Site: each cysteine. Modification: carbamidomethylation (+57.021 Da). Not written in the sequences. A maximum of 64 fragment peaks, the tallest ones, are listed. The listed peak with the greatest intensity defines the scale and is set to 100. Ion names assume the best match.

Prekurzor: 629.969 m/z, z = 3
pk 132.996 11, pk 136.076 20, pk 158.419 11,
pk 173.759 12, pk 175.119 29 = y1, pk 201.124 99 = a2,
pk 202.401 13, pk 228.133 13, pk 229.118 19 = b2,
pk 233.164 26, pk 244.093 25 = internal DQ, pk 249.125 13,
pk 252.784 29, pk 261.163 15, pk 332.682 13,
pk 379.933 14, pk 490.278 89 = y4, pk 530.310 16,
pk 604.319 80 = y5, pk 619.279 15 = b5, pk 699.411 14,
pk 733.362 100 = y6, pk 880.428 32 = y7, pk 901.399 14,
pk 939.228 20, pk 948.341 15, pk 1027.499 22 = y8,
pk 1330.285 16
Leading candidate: DIDQFIEFFENPAFR [99%]
PTMs: none
Molecular formula: C89H122N20O26
Theoretical neutral mass: 1886.8839 Da
Intensity explained: 64%
Backbone bonds with an ion: 8 of 14
Observed mass: 1886.885 Da

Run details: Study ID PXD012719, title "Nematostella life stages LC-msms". The sample was prepared from Nematostella vectensis. Proteins were proteolysed with trypsin. Data were collected on Q Exactive. Processing: isotope clusters collapsed and converted to charge 1; other peaks left as measured.